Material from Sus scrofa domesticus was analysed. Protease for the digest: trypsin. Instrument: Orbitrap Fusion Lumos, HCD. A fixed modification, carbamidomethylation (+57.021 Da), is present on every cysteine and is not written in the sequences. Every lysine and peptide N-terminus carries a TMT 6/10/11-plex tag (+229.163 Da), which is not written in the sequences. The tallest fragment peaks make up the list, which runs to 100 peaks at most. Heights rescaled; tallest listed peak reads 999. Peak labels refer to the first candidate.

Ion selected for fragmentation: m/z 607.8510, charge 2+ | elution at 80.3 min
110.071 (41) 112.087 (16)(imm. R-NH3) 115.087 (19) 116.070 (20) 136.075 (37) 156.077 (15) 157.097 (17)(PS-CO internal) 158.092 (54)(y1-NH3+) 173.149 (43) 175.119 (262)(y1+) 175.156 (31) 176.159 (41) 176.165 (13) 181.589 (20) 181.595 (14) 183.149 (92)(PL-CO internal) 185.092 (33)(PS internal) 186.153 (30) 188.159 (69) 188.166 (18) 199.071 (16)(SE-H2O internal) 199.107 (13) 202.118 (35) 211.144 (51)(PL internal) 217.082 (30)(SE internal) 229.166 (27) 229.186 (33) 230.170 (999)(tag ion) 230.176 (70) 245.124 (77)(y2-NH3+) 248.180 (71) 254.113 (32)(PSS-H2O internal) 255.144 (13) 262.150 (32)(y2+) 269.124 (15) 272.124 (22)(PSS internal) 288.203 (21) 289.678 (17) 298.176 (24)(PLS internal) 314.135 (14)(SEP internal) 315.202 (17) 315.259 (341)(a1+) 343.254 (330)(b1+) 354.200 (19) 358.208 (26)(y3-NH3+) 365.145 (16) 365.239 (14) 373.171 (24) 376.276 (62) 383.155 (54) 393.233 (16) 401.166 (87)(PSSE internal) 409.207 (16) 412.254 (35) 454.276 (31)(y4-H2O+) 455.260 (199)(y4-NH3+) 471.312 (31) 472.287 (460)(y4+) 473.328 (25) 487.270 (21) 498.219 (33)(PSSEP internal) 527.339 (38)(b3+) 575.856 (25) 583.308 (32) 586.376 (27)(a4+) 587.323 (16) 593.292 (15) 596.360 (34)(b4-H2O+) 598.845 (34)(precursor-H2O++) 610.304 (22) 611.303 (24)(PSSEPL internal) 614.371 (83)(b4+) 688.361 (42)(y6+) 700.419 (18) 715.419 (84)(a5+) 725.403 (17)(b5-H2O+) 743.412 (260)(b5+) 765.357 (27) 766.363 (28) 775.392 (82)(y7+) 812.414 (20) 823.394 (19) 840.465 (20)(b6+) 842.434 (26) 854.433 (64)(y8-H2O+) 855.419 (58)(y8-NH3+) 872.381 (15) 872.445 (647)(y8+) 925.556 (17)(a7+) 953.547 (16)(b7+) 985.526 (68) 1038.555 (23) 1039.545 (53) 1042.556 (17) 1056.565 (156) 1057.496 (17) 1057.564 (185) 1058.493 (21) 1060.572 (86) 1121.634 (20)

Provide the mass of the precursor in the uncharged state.
Result 1213.687 Da; calc: (m/z − 1.00728) × 2.

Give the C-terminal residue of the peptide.
Residue: arginine (R).

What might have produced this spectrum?
1. LPSSEPLSR: 99%

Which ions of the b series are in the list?
b1, b3, b4, b5, b6 and b7.

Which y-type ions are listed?
y1, y2, y4, y6, y7 and y8.